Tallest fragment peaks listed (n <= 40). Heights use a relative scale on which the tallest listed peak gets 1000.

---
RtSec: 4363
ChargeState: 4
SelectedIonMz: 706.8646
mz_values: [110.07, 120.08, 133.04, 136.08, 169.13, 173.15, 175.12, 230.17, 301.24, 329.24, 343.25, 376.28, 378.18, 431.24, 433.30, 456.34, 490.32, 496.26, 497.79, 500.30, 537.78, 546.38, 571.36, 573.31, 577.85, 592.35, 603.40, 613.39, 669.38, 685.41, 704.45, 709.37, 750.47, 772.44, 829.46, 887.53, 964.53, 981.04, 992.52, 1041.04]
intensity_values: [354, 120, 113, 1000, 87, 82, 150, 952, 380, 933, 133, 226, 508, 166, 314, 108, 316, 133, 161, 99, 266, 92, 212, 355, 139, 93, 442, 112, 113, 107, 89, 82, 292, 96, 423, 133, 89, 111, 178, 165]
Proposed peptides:
- (+229.16)-IIDGGSGYLC(+57.02)EM(+15.99)EPVAHFGLGK(+229.16)	very high
Modifications: a TMT 6/10/11-plex tag on the N-terminus, carbamidomethylation on C10, oxidation on M12 and a TMT 6/10/11-plex tag on K22; Molecular formula: C120[13C]8H200N28[15N]2O37S2; Calculated monoisotopic mass: 2823.4341 Da; Mass error: -1.7 ppm; Source protein: Cartilage acidic protein 1 (CRTAC1, Q9NQ79); Position in protein: 476-497; Taxon: Homo sapiens; Precursor neutral mass: 2823.429 Da; Residues the ladder does not order: L9-E13, P14-A16
Matched peaks:
- 376.28: y1
- 433.30: y2
- 546.38: y3
- 603.40: y4
- 750.47: y5
- 887.53: y6
- 577.85: y9++
- 343.25: b1
- 456.34: b2
- 571.36: b3
- 685.41: b5
- 772.44: b6
- 829.46: b7
- 992.52: b8
- 964.53: a8
- 110.07: imm. H
- 120.08: imm. F
- 133.04: imm. C(cam)
- 136.08: imm. Y
- 230.17: cleaved tag

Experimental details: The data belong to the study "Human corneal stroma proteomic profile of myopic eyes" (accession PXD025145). Sample origin: Homo sapiens. Experimental condition: run type: fraction series; material: corneal stroma tissue (surgical lenticule); clinical group: myopia; tmt channels: low myopia (3 pools) and high myopia (3 pools); fraction: fraction 11. Proteolysis: trypsin. MS2 spectra: HCD, acquired on Q Exactive.